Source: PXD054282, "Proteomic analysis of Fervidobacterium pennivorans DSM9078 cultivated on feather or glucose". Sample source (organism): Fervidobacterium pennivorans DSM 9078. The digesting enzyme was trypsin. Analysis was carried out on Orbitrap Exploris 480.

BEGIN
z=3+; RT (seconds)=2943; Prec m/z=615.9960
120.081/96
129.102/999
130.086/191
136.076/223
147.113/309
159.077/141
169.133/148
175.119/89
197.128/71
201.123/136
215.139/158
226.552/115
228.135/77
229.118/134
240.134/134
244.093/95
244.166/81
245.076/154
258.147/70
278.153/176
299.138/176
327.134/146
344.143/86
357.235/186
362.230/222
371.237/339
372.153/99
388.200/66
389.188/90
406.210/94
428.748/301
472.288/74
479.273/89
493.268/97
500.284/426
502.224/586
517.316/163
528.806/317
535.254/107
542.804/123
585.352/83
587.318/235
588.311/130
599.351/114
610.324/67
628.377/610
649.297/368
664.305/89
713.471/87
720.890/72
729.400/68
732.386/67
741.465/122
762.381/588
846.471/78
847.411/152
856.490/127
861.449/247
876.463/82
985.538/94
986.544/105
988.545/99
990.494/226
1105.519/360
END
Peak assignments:
m/z 129.10: y1-H2O
m/z 628.38: b5
m/z 762.38: y6
m/z 500.28: b4
m/z 649.30: y5
m/z 1105.52: y9
m/z 371.24: b3
m/z 147.11: y1
m/z 428.75: b7++
m/z 861.45: y7
m/z 990.49: y8
m/z 362.23: b6-H2O++
m/z 130.09: y1-NH3
m/z 278.15: y2
m/z 215.14: internal-TI
m/z 245.08: internal-DE
m/z 201.12: internal-ID-CO
m/z 240.13: internal-EK-H2O
m/z 229.12: internal-ID
m/z 856.49: b7
m/z 542.80: b9++
m/z 741.47: b6
m/z 599.35: b10++
m/z 535.25: y4
m/z 986.54: b8 13C
m/z 372.15: internal-NEQ
m/z 493.27: b8++
m/z 244.09: internal-NE
m/z 406.21: y3
m/z 985.54: b8
m/z 389.19: y3-NH3
m/z 713.47: a6
m/z 344.14: internal-DEV
m/z 228.14: internal-LN
m/z 472.29: a4
m/z 720.89: b12++
m/z 197.13: internal-TI-H2O
m/z 258.15: internal-EK
m/z 610.32: p-NH3+++
m/z 388.20: y3-H2O
Suggested sequence: RTIEKIDEVLNEQMK (0.99)
Mods: none; Backbone bonds with an ion: 12 of 14; Source protein: Iron only hydrogenase large subunit (Ferpe_0857, H9UBS8); Measured neutral mass: 1844.966 Da